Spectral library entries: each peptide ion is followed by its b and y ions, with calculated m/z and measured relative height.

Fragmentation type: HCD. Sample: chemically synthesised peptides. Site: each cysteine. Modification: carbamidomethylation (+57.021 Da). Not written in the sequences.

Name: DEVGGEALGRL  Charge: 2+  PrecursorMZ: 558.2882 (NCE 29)
245.077 79 b2
288.203 1 y2
344.145 8 b3
345.224 14 y3
401.167 2 b4
436.253 9 y9²⁺
458.309 10 y4
529.346 20 y5
658.388 7 y6
715.410 22 y7
772.431 100 y8
871.500 26 y9

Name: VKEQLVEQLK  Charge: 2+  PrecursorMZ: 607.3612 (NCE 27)
147.113 15 y1
228.171 45 b2
260.197 10 y2
357.213 19 b3
388.255 11 y3
477.766 2 b8²⁺
485.272 6 b4
517.298 25 y4
557.827 87 y9²⁺
598.356 26 b5
616.366 29 y5
697.424 10 b6
729.451 22 y6
826.467 6 b7
857.509 24 y7
954.525 7 b8
986.552 100 y8
1067.609 8 b9
1114.647 2 y9

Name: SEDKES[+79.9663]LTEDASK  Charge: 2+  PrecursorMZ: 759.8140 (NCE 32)
147.113 53 y1
217.082 52 b2
234.145 89 y2
305.182 100 y3
332.109 43 b3
420.209 50 y4
460.204 28 b4
549.251 56 y5
589.246 63 b5
594.263 51 y10²⁺
650.299 94 y6
651.777 53 y11²⁺
763.383 56 y7
930.382 33 y8
1187.519 32 y10
1214.446 31 b10

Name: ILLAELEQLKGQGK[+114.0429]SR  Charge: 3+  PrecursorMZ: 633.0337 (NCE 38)
175.119 27 y1
227.175 67 b2
561.310 23 y4
622.839 16 y10²⁺
679.381 16 y11²⁺
689.369 11 y5
743.902 13 y12²⁺
746.390 100 y6
779.421 40 y13²⁺
835.963 17 y14²⁺
874.485 67 y7
987.569 38 y8
1115.628 20 y9
1244.671 25 y10

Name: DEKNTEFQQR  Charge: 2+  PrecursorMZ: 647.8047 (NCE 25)
373.172 8 b3
431.236 8 y3
487.215 15 b4
525.770 77 y8²⁺
578.305 23 y4
590.291 100 y9²⁺
707.347 15 y5
717.305 8 b6
808.395 38 y6
922.438 62 y7

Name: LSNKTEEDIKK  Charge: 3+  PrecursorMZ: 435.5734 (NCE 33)
147.113 45 y1
194.650 7 y3²⁺
201.123 13 b2
252.163 2 y4²⁺
275.208 38 y2
388.292 36 y3
431.729 3 y7²⁺
443.261 2 b4
459.214 2 b8²⁺
495.777 25 y8²⁺
503.319 14 y4
552.798 22 y9²⁺
579.804 2 b10²⁺
596.314 100 y10²⁺
632.361 16 y5
673.352 1 b6
761.404 26 y6
802.394 2 b7
862.452 72 y7
917.421 13 b8
990.547 15 y8

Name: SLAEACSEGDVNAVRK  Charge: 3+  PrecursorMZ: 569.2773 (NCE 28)
201.123 23 b2
272.160 6 b3
303.214 3 y2
401.203 2 b4
402.282 2 y3
429.743 1 y8²⁺
473.319 2 y4
537.781 7 y10²⁺
587.362 5 y5
617.796 18 y11²⁺
653.314 37 y12²⁺
686.431 6 y6
717.836 27 y13²⁺
753.354 100 y14²⁺
801.458 2 y7
809.896 1 y15²⁺
858.479 8 y8
987.522 4 y9
1074.554 8 y10
1234.584 2 y11
1305.622 2 y12

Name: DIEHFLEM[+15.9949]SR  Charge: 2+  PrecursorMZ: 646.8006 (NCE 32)
175.119 8 y1
229.118 39 b2
262.151 7 y2
358.161 5 b3
409.186 13 y3
468.224 100 y7²⁺
495.220 47 b4
516.229 2 b8²⁺
532.745 24 y8²⁺
538.229 25 y4
589.287 11 y9²⁺
642.288 23 b5
651.313 54 y5
755.372 9 b6
798.381 85 y6
884.415 8 b7
935.440 31 y7
1031.450 2 b8
1064.483 18 y8

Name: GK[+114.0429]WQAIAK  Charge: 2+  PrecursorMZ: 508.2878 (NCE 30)
147.113 13 y1
218.150 27 y2
300.167 18 b2
331.234 9 y3
402.271 19 y4
479.777 21 y7²⁺
486.246 8 b3
530.330 16 y5
614.305 3 b4
685.342 6 b5
716.409 100 y6
798.426 6 b6
869.463 4 b7

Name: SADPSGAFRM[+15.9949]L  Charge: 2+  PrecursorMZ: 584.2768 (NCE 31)
159.076 35 b2
274.103 28 b3
279.137 1 y2
371.156 2 b4
399.202 1 y7²⁺
435.238 6 y3
447.729 100 y8²⁺
505.242 10 y9²⁺
582.307 18 y4
586.247 3 b7
653.344 10 y5
710.365 43 y6
797.397 58 y7
889.416 1 b9
894.450 64 y8
1009.477 11 y9